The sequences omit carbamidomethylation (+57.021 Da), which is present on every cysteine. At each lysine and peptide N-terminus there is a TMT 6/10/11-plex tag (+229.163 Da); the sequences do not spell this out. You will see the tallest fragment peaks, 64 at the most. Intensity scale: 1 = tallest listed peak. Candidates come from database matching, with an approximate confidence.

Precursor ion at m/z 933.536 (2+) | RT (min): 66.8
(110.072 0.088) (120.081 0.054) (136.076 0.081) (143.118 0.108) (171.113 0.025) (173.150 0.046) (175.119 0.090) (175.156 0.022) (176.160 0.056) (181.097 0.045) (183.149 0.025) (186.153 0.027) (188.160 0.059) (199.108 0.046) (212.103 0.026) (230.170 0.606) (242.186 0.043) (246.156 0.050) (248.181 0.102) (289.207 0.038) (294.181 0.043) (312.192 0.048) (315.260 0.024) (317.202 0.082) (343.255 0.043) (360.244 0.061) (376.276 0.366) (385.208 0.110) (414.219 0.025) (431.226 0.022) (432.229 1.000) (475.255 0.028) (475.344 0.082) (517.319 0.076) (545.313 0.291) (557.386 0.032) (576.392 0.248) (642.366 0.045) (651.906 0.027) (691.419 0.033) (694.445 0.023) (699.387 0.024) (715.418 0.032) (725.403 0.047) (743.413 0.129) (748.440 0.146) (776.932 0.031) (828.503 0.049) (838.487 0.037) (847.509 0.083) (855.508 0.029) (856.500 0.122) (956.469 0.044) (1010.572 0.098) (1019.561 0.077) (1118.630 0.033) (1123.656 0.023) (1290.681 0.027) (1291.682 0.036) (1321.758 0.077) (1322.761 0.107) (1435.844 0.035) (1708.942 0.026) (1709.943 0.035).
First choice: SDLPTIYVGDTVK (secure, 99%)
Formula: C79[13C]8H142N16[15N]2O26 | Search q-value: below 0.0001 | Source protein: Large ribosomal subunit protein bL19 (rplS, Q31K48) | Measured neutral mass: 1865.057 Da | Order taken from the database: none
Identified fragments:
ion	m/z
Imm-Y	136.076
int PT-CO	171.113
int PT-H2O	181.097
int PT	199.108
cleaved tag	230.170
a1	289.207
int LPT-H2O	294.181
int LPT	312.192
b1	317.202
y1	376.276
b2-H2O	414.219
b2	432.229
int PTIY	475.255
y2	475.344
a3	517.319
b3	545.313
y3	576.392
b4	642.366
y4	691.419
a5	715.418
b5-H2O	725.403
b5	743.413
y5	748.440
a6	828.503
b6-H2O	838.487
y6	847.509
b6	856.500
y7	1010.572
b7	1019.561
b8	1118.630
y8	1123.656
b10	1290.681
b10 isotope	1291.682
y10	1321.758
y10 isotope	1322.761

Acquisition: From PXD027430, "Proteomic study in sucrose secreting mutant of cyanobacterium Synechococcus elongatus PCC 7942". The sample analysed here came from Synechococcus elongatus PCC 7942 = FACHB-805. Experimental condition: strain: PCC 7942. Protease for the digest: trypsin. Acquisition was done on Q Exactive HF.